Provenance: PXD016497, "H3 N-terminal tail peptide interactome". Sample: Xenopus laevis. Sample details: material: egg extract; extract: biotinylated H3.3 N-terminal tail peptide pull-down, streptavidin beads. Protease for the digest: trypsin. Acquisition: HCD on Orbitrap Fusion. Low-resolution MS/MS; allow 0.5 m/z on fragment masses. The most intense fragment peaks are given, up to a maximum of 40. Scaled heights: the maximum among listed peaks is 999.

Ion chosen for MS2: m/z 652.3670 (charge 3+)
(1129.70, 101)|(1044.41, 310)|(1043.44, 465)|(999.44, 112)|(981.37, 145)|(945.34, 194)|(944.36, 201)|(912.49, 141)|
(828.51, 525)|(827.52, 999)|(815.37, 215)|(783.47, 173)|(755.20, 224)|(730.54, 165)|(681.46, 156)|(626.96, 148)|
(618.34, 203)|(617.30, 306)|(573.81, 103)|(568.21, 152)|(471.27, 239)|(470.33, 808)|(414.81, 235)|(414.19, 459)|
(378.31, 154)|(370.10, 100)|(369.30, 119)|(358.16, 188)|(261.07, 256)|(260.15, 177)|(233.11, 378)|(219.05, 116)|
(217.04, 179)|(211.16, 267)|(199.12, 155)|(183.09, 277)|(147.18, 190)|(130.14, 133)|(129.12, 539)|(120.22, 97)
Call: LKQEQGVESEPLFPIIK (prob. 0.99)
Modifications: none; Calculated mass: 1954.0775 Da; Precursor error: +0.8 ppm; Intensity explained: 56%; Backbone bonds with an ion: 9 of 16; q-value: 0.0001; Observed mass: 1954.079 Da; Stretches of unproven order: L1-V7, P14-I15
Annotation:
(1129.70, 101) ?|(1044.41, 310) y9 iso1|(1043.44, 465) y9|(999.44, 112) b9|(981.37, 145) ?|(945.34, 194) ?|(944.36, 201) ?|(912.49, 141) b8|
(828.51, 525) y7 iso1|(827.52, 999) y7|(815.37, 215) ?|(783.47, 173) b7|(755.20, 224) ?|(730.54, 165) y6|(681.46, 156) ?|(626.96, 148) ?|
(618.34, 203) ?|(617.30, 306) y5|(573.81, 103) ?|(568.21, 152) ?|(471.27, 239) y4 iso1|(470.33, 808) y4|(414.81, 235) ?|(414.19, 459) y7++|
(378.31, 154) ?|(370.10, 100) ?|(369.30, 119) ?|(358.16, 188) ?|(261.07, 256) ?|(260.15, 177) y2|(233.11, 378) ?|(219.05, 116) ?|
(217.04, 179) ?|(211.16, 267) ?|(199.12, 155) ?|(183.09, 277) ?|(147.18, 190) y1|(130.14, 133) ?|(129.12, 539) y1-H2O|(120.22, 97) F immonium